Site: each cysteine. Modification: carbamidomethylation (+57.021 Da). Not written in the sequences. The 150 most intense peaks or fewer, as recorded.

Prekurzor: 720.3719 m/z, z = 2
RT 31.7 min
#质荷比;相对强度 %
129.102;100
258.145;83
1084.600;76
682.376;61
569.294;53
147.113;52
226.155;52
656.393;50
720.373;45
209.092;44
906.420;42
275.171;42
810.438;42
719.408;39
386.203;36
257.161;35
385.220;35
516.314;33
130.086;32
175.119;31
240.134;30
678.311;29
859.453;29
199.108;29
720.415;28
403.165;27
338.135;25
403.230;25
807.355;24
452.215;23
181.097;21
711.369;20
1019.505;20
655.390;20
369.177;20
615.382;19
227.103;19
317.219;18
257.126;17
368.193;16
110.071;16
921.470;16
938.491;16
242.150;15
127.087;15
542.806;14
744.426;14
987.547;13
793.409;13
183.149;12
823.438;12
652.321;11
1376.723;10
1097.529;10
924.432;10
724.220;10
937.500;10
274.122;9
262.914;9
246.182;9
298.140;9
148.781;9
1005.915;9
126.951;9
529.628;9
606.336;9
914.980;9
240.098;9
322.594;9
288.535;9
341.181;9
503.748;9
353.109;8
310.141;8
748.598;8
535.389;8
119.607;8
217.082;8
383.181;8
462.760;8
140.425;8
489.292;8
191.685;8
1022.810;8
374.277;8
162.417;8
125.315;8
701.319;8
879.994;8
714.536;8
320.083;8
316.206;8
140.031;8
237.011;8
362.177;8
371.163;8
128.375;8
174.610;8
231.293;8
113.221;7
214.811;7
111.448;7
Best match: EPEPKDEVLQQK, 99%
Chemical formula: C62H102N16O23 | Calculated monoisotopic mass: 1438.7304 Da | Mass error: -0.8 ppm | Matched intensity: 53% | Organism: Homo sapiens | Measured neutral mass: 1438.729 Da
Identified fragments:
mz,ion
147.113,y1
275.171,y2
403.230,y3
516.314,y4
615.382,y5
744.426,y6
859.453,y7
987.547,y8
1084.600,y9
542.806,y9 2+
227.103,b2
924.432,b8
129.102,y1-H2O
130.086,y1-NH3
257.161,y2-H2O
258.145,y2-NH3
385.220,y3-H2O
386.203,y3-NH3
209.092,b2-H2O
338.135,b3-H2O
678.311,b6-H2O
807.355,b7-H2O
906.420,b8-H2O
1019.505,b9-H2O
199.108,a2
711.369,parent-H2O 2+
720.373,parent 2+
341.181,int PKD
569.294,int PKDEV
682.376,int PKDEVL

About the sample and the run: Material from Homo sapiens was analysed. The sample: clinical group: histologically normal; time: adult; material: frontal cortex; extract: SDS-PAGE gel protein fractionation; method: gel fractionation, LTQ Orbitrap Elite; fraction: 02. Digestion: trypsin. Ions fragmented via HCD.